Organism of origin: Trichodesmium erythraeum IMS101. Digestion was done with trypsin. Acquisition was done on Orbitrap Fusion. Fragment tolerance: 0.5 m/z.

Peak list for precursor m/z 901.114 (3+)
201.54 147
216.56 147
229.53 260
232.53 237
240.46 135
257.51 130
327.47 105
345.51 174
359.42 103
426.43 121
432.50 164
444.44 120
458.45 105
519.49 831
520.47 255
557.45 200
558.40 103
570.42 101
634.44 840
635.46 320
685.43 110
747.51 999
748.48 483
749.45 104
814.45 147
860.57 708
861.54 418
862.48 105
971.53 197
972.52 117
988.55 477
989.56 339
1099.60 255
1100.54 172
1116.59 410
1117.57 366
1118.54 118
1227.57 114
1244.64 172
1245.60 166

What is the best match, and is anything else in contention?
- VESQLQETLDENAQQQLIDSSIGR (very strong, 99%)

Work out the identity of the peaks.
747.51 y7, 634.44 y6, 519.49 y5, 860.57 y8, 748.48 y7 13C, 988.55 y9, 861.54 y8 13C, 1116.59 y10, 1117.57 y10 13C, 989.56 y9 13C, 635.46 y6 13C, 520.47 y5 13C, 1099.60 y10-17, 557.45 b5, 345.51 y3, 1100.54 y10-17 13C, 1244.64 y11, 1245.60 y11 13C, 432.50 y4, 814.45 b7, 426.43 b4-18, 444.44 b4, 685.43 b6, 327.47 y3-18, 458.45 b8^2

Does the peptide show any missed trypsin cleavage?
Missed cleavages: none.

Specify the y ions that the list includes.
y3, y4, y5, y6, y7, y8, y9, y10 and y11.

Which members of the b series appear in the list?
b4, b5, b6, b7 and b8.